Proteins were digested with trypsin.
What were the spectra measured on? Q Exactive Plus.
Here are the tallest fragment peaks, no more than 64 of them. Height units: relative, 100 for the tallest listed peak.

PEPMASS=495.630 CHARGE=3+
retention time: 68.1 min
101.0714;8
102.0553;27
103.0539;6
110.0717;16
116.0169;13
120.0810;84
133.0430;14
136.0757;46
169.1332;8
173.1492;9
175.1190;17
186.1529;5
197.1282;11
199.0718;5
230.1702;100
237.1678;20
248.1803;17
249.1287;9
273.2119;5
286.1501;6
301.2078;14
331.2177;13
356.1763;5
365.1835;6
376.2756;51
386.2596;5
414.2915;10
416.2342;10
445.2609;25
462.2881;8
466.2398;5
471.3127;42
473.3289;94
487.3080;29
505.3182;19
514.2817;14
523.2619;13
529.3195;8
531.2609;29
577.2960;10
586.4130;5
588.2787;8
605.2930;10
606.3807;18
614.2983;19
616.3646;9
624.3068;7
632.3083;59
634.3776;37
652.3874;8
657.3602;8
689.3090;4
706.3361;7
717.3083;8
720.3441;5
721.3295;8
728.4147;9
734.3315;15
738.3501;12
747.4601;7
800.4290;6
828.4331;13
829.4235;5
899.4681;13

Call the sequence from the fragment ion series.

A neutral mass of 1483.868 Da follows from the precursor at m/z 495.630 with charge 3+.

y ladder, read from the C-terminal end, beginning with water plus a proton (19.018):
y1 376.2756: +357.2578 = K(+229.16)
y2 473.3289: +97.0533 = P
y3 586.4130: +113.0841 = L/I
Taking the last y ion from MH+ leaves 898.46 = unidentified residues

From the N-terminus, the b series, with one proton (1.007) as its origin:
b(n) 416.2342: +415.2269 = a gap, perhaps W, or A + D, or E + G, after taking off the terminal +229.16
b(n) 531.2609: +115.0267 = D
b(n) 632.3083: +101.0474 = T
b(n) 828.4331: +196.1248 = a gap, perhaps P + V
b(n) 899.4681: +71.0350 = A
From the final b ion to the whole peptide (MH+ minus water): 567.40 = unidentified residues

The steps fix <415.2269>DT<196.1248>ALPK(tmt), where a mass stands for residues that they leave open. Leu and Ile weigh the same, so both are written L.

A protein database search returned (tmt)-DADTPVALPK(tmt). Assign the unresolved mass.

(tmt)-DA weighs 415.227, for the gap of 415.2269.
PV weighs 196.121, for the gap of 196.1248.
The peptide's calculated mass is 1483.865 Da.

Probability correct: 0.98
Matched peaks: 376.2756 y1, 473.3289 y2, 237.1678 y2 2+, 586.4130 y3, 416.2342 b2, 531.2609 b3, 632.3083 b4, 828.4331 b6, 899.4681 b7, 614.2983 b4-H2O, 230.1702 cleaved tag